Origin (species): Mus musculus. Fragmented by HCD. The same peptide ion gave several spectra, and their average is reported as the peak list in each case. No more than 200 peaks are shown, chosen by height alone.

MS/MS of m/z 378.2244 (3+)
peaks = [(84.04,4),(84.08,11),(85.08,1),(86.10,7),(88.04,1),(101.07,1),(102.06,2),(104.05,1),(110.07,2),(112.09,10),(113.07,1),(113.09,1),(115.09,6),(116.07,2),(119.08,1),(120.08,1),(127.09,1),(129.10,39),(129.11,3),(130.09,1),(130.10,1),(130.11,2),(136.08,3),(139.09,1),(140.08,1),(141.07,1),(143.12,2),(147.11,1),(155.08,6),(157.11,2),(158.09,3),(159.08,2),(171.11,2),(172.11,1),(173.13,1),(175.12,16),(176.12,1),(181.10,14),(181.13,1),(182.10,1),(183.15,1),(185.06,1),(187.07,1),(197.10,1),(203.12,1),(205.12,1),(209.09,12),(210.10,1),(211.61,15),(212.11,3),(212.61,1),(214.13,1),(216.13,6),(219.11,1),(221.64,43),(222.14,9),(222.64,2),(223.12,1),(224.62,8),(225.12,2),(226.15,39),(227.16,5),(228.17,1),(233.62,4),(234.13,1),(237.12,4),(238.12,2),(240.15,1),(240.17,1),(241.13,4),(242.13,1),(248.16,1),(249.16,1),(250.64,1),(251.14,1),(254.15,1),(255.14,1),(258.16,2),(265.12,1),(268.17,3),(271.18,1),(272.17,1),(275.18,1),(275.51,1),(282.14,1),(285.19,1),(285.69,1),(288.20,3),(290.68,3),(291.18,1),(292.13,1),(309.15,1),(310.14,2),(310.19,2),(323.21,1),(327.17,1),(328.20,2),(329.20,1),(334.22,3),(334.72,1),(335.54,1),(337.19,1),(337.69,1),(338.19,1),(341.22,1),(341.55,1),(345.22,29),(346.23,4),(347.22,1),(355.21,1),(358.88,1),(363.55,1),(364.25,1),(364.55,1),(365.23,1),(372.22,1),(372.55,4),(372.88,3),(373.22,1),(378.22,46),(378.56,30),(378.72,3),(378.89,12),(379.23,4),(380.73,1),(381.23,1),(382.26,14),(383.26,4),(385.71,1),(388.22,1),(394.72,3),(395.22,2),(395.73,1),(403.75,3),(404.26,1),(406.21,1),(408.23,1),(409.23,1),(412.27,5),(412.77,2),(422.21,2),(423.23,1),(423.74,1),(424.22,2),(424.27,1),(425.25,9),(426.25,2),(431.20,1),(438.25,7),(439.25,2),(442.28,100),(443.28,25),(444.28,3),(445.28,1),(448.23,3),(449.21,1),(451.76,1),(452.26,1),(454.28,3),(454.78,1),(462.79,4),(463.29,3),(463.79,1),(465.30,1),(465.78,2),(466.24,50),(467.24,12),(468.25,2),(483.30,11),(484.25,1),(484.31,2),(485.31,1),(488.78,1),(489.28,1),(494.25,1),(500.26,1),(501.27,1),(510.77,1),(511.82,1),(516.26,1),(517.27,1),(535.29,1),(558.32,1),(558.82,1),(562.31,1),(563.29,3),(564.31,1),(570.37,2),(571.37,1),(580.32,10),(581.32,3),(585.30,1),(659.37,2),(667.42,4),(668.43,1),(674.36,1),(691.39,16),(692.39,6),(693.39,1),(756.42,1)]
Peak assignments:
  442.28 y4
  466.24 b4
  378.22 parent³⁺
  221.64 y4²⁺
  226.15 int(PK)
  378.56 parent³⁺ isotope
  345.22 y3
  443.28 y4 isotope
  175.12 y1
  691.39 b6
  382.26 int(RPK)
  181.10 a2
  467.24 b4 isotope
  209.09 b2
  378.89 parent³⁺ 2nd isotope
  483.30 int(TRPK)
  84.08 Imm-K-NH3
  112.09 Imm-R-NH3
  222.14 y4²⁺ isotope
  425.25 y4-NH3
  224.62 b4-H2O²⁺
  438.25 a4
  86.10 Imm-L/I
  692.39 b6 isotope
  155.08 int(PG)
  412.27 y7²⁺
  227.16 int(PK) isotope
  462.79 y8²⁺
  372.55 parent-NH3³⁺
  346.23 y3 isotope
  383.26 int(RPK) isotope
  233.62 b4²⁺
  379.23 parent³⁺ 3rd isotope
  667.42 y6
  84.04 a1
  288.20 y2
  444.28 y4 2nd isotope
  563.29 b5
  394.72 b7²⁺
  334.22 y6²⁺
  463.29 y8²⁺ isotope
  268.17 int(PGI)
  372.88 parent-NH3³⁺ isotope
  158.09 y1-NH3
  454.28 y8-NH3²⁺
  129.11 Imm-R
  403.75 y7-NH3²⁺
  448.23 b4-H2O
  468.25 b4 2nd isotope
  412.77 y7²⁺ isotope
  310.14 b3
  157.11 y1-H2O
  570.37 y5
  258.16 int(TR)
  426.25 y4-NH3 isotope
  328.20 y3-NH3
  225.12 b4-H2O²⁺ isotope
  484.31 int(TRPK) isotope
  395.22 b7²⁺ isotope
  171.11 int(GI)
  222.64 y4²⁺ 2nd isotope
  143.12 int(GI-CO)
  439.25 a4 isotope
  275.18 y7³⁺
  424.27 y4-H2O
  449.21 b4-NH3
  454.78 y8-NH3²⁺ isotope
  668.43 y6 isotope
  292.13 b3-H2O
  693.39 b6 2nd isotope
  182.10 a2 isotope
  373.22 parent-NH3³⁺ 2nd isotope
  176.12 y1 isotope
  210.10 b2 isotope
  271.18 y2-NH3
  341.22 y9³⁺
  127.09 int(PG-CO)
  404.26 y7-NH3²⁺ isotope
  355.21 int(PTR)
  337.19 b6-H2O²⁺
  234.13 b4²⁺ isotope
  334.72 y6²⁺ isotope
  341.55 y9³⁺ isotope
  323.21 int(PKP)
  571.37 y5 isotope
  452.26 int(PTRP)
  463.79 y8²⁺ 2nd isotope
  485.31 int(TRPK) 2nd isotope
  85.08 Imm-K-NH3 isotope
  445.28 y4 3rd isotope
  113.09 Imm-R-NH3 isotope
  329.20 y3-NH3 isotope
  347.22 y3 2nd isotope
  535.29 a5
  372.22 parent-H2O³⁺
  395.73 b7²⁺ 2nd isotope
  275.51 y7³⁺ isotope
  337.69 b6-H2O²⁺ isotope
  240.15 int(TR-H2O)
  674.36 b6-NH3
First choice: Q(pyro)PTRPKPGIR
Match probability: 0.99
Modified residues: cyclisation to pyroglutamate on Q1 | Elemental formula: C50H85N17O13 | Calculated monoisotopic mass: 1131.6513 Da | Matched intensity: 79% | Source protein: Prolargin (Prelp, Q9JK53) | Residues: 22-31 | Organism: Mus musculus